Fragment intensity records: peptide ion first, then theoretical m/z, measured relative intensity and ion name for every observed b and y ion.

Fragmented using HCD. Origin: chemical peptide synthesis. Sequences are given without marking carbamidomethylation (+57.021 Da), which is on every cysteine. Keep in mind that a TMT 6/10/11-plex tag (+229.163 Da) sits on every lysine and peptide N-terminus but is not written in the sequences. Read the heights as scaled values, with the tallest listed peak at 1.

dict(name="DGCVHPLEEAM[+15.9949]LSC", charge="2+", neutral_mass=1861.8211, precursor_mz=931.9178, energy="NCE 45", msms={562.249: (1.00, "b3+"), 661.318: (0.87, "b4+"), 798.377: (0.46, "b5+"), 179.048: (0.23, "y1+"), 569.282: (0.19, "b8++"), 345.197: (0.16, "b1+"), 504.760: (0.15, "b7++"), 266.081: (0.14, "y2+"), 633.803: (0.14, "b9++"), 402.219: (0.10, "b2+"), 799.381: (0.09, "b12++"), 669.321: (0.05, "b10++"), 379.165: (0.01, "y3+"), 895.429: (0.01, "b6+"), 1137.556: (0.01, "b8+"), 1266.599: (0.01, "b9+")})

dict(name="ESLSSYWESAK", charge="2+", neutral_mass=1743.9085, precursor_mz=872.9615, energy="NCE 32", msms={534.345: (1.00, "y3+"), 376.276: (0.73, "y1+"), 849.467: (0.73, "y5+"), 359.213: (0.71, "b1+"), 896.456: (0.69, "b6+"), 446.245: (0.63, "b2+"), 663.387: (0.56, "y4+"), 733.393: (0.56, "b5+"), 1211.578: (0.56, "b8+"), 1186.594: (0.55, "y8+"), 646.361: (0.53, "b4+"), 559.329: (0.52, "b3+"), 1386.710: (0.42, "y10+"), 447.313: (0.39, "y2+"), 1012.530: (0.37, "y6+"), 1099.562: (0.37, "y7+"), 1082.536: (0.34, "b7+"), 1298.610: (0.25, "b9+"), 1299.678: (0.23, "y9+"), 1369.647: (0.18, "b10+")})

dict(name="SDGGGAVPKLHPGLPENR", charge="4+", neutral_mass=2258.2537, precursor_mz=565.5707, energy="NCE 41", msms={674.331: (1.00, "b6+"), 614.359: (0.98, "b9++"), 782.416: (0.93, "y7+"), 515.257: (0.83, "y4+"), 603.294: (0.55, "b5+"), 670.901: (0.50, "b10++"), 685.363: (0.44, "y6+"), 289.162: (0.38, "y2+"), 773.399: (0.32, "b7+"), 743.938: (0.27, "y11++"), 432.229: (0.18, "b2+"), 175.119: (0.16, "y1+"), 739.430: (0.16, "b11++"), 628.341: (0.14, "y5+"), 391.711: (0.13, "y7++"), 258.132: (0.07, "y4++"), 546.272: (0.06, "b4+"), 418.204: (0.05, "y3+"), 317.202: (0.04, "b1+"), 489.251: (0.04, "b3+"), 493.289: (0.04, "b11+++"), 544.647: (0.04, "b13+++"), 582.342: (0.03, "b14+++"), 695.412: (0.03, "y10++"), 919.474: (0.03, "y8+"), 496.295: (0.02, "y11+++"), 525.640: (0.01, "b12+++"), 529.317: (0.01, "y12+++"), 1032.558: (0.01, "y9+")})

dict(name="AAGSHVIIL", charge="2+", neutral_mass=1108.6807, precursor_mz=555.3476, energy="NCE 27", msms={433.258: (1.00, "b7++"), 376.716: (0.91, "b6++"), 489.800: (0.36, "b8++"), 327.182: (0.32, "b5++"), 653.357: (0.05, "b5+"), 752.425: (0.04, "b6+"), 245.186: (0.03, "y2+"), 358.270: (0.02, "y3+"), 516.298: (0.01, "b4+"), 865.509: (0.01, "b7+")})

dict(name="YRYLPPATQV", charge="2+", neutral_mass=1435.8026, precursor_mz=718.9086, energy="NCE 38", msms={461.771: (1.00, "b5++"), 510.297: (0.87, "b6++"), 545.816: (0.68, "b7++"), 612.335: (0.60, "y6+"), 825.482: (0.50, "b4+"), 596.340: (0.49, "b8++"), 660.369: (0.38, "b9++"), 1090.625: (0.29, "b7+"), 549.335: (0.21, "b2+"), 712.398: (0.21, "b3+"), 246.145: (0.17, "y2+"), 515.282: (0.14, "y5+"), 1191.672: (0.14, "b8+"), 347.193: (0.10, "y3+"), 118.086: (0.07, "y1+"), 393.234: (0.07, "b1+"), 1019.588: (0.06, "b6+"), 922.535: (0.05, "b5+")})

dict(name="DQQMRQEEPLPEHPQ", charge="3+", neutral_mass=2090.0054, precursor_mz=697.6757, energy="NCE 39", msms={244.129: (1.00, "y2+"), 147.076: (0.43, "y1+"), 637.803: (0.21, "b8++"), 686.330: (0.17, "b9++"), 742.872: (0.15, "b10++"), 345.197: (0.09, "b1+"), 573.282: (0.09, "b7++"), 855.920: (0.09, "b12++"), 601.314: (0.05, "b3+"), 381.188: (0.03, "y3+"), 444.732: (0.03, "b5++"), 473.256: (0.03, "b2+"), 732.355: (0.03, "b4+"), 791.398: (0.03, "b11++"), 607.283: (0.02, "y5+"), 1274.600: (0.02, "b8+"), 1484.736: (0.02, "b10+"), 508.761: (0.01, "b6++"), 720.367: (0.01, "y6+"), 888.456: (0.01, "b5+"), 924.449: (0.01, "b13++"), 1145.557: (0.01, "b7+"), 1710.832: (0.01, "b12+")})

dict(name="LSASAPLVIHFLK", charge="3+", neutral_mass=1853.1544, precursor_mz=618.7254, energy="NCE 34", msms={636.428: (1.00, "y3+"), 489.360: (0.69, "y2+"), 387.247: (0.67, "y4++"), 773.487: (0.55, "y4+"), 659.393: (0.52, "b5+"), 869.529: (0.42, "b7+"), 968.598: (0.37, "b8+"), 609.874: (0.36, "b10++"), 376.276: (0.34, "y1+"), 1081.682: (0.31, "b9+"), 886.571: (0.15, "y5+"), 443.789: (0.14, "y5++"), 683.408: (0.14, "b11++"), 588.355: (0.08, "b4+"), 343.254: (0.06, "b1+"), 756.445: (0.06, "b6+"), 739.950: (0.05, "b12++"), 493.323: (0.04, "y6++"), 598.392: (0.04, "y8++"), 501.323: (0.03, "b3+"), 985.640: (0.03, "y6+"), 430.286: (0.02, "b2+"), 1195.776: (0.02, "y8+")})

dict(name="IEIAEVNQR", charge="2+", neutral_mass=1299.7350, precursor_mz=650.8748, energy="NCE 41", msms={472.297: (1.00, "b2+"), 785.461: (0.92, "b5+"), 656.418: (0.72, "b4+"), 175.119: (0.68, "y1+"), 585.381: (0.61, "b3+"), 516.289: (0.48, "y4+"), 343.254: (0.41, "b1+"), 829.453: (0.32, "y7+"), 958.495: (0.31, "y8+"), 716.369: (0.21, "y6+"), 303.178: (0.16, "y2+"), 884.529: (0.13, "b6+"), 417.220: (0.12, "y3+"), 645.331: (0.09, "y5+"), 998.572: (0.06, "b7+")})

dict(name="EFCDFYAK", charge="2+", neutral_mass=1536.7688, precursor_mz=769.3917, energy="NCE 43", msms={359.213: (1.00, "b1+"), 781.339: (0.93, "b4+"), 376.276: (0.52, "y1+"), 447.313: (0.41, "y2+"), 506.281: (0.25, "b2+"), 757.445: (0.21, "y4+"), 610.376: (0.20, "y3+"), 928.407: (0.17, "b5+"), 666.312: (0.10, "b3+"), 1091.471: (0.08, "b6+"), 872.472: (0.05, "y5+"), 1032.502: (0.03, "y6+"), 1162.508: (0.03, "b7+"), 1179.571: (0.03, "y7+")})

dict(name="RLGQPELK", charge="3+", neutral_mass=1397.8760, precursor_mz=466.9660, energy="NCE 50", msms={376.276: (1.00, "y1+"), 556.377: (0.78, "b3+"), 489.360: (0.55, "y2+"), 193.639: (0.33, "b1++"), 386.271: (0.27, "b1+"), 618.402: (0.20, "y3+"), 684.435: (0.17, "b4+"), 391.248: (0.15, "b5++"), 278.692: (0.11, "b3++"), 342.721: (0.10, "b4++"), 455.769: (0.10, "b6++"), 715.455: (0.10, "y4+"), 910.531: (0.09, "b6+"), 499.355: (0.04, "b2+")})

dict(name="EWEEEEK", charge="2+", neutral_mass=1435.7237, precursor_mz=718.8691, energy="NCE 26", msms={359.213: (1.00, "b1+"), 1078.525: (0.83, "y6+"), 376.276: (0.68, "y1+"), 674.335: (0.54, "b3+"), 763.404: (0.48, "y4+"), 634.361: (0.39, "y3+"), 932.420: (0.36, "b5+"), 545.292: (0.34, "b2+"), 505.318: (0.32, "y2+"), 803.377: (0.32, "b4+"), 1061.463: (0.31, "b6+"), 892.446: (0.28, "y5+")})